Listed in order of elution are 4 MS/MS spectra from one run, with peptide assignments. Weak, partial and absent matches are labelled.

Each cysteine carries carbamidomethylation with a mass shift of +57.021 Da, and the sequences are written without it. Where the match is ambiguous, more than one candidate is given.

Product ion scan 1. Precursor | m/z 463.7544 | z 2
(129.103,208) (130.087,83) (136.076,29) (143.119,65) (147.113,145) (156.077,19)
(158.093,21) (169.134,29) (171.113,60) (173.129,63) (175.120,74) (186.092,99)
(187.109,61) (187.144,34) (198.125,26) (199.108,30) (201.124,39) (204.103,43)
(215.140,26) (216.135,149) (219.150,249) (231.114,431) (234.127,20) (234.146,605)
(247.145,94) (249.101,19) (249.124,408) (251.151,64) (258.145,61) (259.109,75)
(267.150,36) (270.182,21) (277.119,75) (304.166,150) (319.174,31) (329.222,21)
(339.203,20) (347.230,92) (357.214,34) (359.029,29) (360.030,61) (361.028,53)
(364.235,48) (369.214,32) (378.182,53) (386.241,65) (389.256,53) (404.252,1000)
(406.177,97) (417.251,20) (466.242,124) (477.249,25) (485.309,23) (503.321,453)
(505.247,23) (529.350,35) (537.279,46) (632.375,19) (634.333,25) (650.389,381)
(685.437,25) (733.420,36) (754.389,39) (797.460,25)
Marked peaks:
404.252	y(4)
234.146	y(2)
503.321	y(5)
249.124	a(2)
650.389	y(6)
219.150	int FV-CO
129.103	y(1)-H2O
304.166	int FVG
216.135	y(2)-H2O
147.113	y(1)
406.177	b(3)-H2O
247.145	int FV
347.230	y(3)
130.087	y(1)-NH3
259.109	b(2)-H2O
277.119	b(2)
143.119	int GL-CO
386.241	y(4)-H2O
173.129	int LS-CO
258.145	int GLS
171.113	int GL
201.124	int LS
357.214	int VGLS
797.460	y(7)
485.309	y(5)-H2O
505.247	b(4)-H2O
329.222	y(3)-H2O
270.182	int VGL
417.251	int FVGL
632.375	y(6)-H2O
Call: EFFVGLSK (confidence 99%)
Mods: none
Chemical formula: C45H67N9O12
Explained intensity: 73%
Bond coverage: 7 of 7
Measured neutral mass: 925.494 Da
Probable second peptide in the scan: LHLFENPAFSGR, 3+, precursor 463.24. Ions: y(1) 175.120, b(2) 251.151, y(3) 319.174, b(3) 364.235, y(4) 466.242, y(5) 537.279, y(6) 634.333, b(6) 754.389

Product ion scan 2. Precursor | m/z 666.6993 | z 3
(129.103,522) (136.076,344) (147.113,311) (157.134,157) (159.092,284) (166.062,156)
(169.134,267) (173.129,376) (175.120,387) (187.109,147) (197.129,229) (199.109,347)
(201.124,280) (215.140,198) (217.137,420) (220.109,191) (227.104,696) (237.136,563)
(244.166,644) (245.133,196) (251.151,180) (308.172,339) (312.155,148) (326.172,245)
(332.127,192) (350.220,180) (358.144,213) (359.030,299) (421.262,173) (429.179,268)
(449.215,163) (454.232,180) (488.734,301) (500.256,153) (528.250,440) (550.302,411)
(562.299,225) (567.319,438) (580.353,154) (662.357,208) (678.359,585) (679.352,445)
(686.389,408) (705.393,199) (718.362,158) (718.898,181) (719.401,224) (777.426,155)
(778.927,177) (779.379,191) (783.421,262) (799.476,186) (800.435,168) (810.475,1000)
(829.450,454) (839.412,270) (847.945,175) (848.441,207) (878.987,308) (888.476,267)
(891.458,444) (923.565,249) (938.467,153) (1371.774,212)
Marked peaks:
810.475	y(7)
244.166	y(2)
129.103	y(1)-H2O
528.250	b(5)
567.319	int PEVQL
686.389	y(12)^2+
147.113	y(1)
429.179	int PEMA
169.134	a(2)
923.565	y(8)
326.172	b(3)
197.129	b(2)
562.299	int PDVHL
358.144	int PEM
1371.774	y(12)
332.127	int EMA
350.220	int VHL
454.232	int PEVQ
449.215	int PDVH
580.353	y(10)^2+
500.256	a(5)
938.467	b(9)
312.155	int VPD
Call: VPEMAVPDVHLPEVQLPK (confidence 99%)
Mods: none
Chemical formula: C91H148N22O26S
Explained intensity: 37%
Bond coverage: 10 of 17
Measured neutral mass: 1997.076 Da

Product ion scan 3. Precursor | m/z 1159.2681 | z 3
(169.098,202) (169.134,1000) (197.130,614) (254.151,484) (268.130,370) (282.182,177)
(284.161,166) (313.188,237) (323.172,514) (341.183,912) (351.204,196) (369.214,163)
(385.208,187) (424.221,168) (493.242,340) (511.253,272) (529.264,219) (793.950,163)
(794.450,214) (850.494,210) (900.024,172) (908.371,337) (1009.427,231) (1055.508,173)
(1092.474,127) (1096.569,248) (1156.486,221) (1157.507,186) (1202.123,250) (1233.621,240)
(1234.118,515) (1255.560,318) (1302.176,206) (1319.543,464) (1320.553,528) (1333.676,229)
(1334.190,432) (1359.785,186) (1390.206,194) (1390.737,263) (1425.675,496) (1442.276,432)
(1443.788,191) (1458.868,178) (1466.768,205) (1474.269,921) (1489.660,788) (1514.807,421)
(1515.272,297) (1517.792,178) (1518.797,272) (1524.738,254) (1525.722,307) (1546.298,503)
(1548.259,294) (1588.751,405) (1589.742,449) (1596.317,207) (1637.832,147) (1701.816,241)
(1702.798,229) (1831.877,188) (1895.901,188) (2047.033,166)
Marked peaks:
1474.269	y(28)^2+
341.183	int SPVG
1489.660	y(13)
1320.553	y(11) M+1
1234.118	y(23)^2+ M+1
1546.298	y(30)^2+
254.151	int PVG
1319.543	y(11)
1589.742	y(14) M+1
1442.276	y(28)-CH4SO^2+
1588.751	y(14)
268.130	b(3)-H2O
908.371	y(8)
1255.560	y(11)-CH4SO
511.253	b(6)-H2O
1524.738	y(14)-CH4SO
1096.569	y(32)^3+
1701.816	y(15)
1233.621	y(23)^2+
1009.427	y(9)
1333.676	y(25)^2+
1156.486	y(10)
529.264	b(6)
1390.206	y(26)^2+
1895.901	y(17)
385.208	b(4)
1517.792	y(29)^2+
282.182	int PAL
1055.508	y(19)^2+
424.221	b(5)-H2O
284.161	int SPV
369.214	int SPAL
Call: TSPVGSPALSIGLSVTLGHLVGIYFTGCSM(ox)NPAR (confidence 90%)
Mods: oxidation on M30
Chemical formula: C153H247N41O47S2
Explained intensity: 55%
Bond coverage: 16 of 33
Measured neutral mass: 3474.782 Da

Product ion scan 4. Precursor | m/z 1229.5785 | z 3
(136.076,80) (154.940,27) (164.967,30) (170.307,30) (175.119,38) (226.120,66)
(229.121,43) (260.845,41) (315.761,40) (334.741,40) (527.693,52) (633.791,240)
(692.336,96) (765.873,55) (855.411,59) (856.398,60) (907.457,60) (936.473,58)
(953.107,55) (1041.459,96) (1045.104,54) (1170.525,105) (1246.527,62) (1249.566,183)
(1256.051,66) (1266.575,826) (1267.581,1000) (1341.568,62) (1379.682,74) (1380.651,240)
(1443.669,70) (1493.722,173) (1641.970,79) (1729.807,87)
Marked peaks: none made
Call: no reliable match
Measured neutral mass: 3685.714 Da

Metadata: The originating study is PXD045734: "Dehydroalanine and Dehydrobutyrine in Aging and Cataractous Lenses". In terms of species, the sample is from Homo sapiens. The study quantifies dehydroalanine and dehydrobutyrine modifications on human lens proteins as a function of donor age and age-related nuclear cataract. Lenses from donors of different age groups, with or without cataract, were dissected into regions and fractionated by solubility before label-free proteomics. Sample conditions: material: lens fiber cells; extract: urea-insoluble fraction; lens region: outer nucleus. Digest: trypsin. For these measurements the instrument was Q Exactive and fragmentation was done by HCD.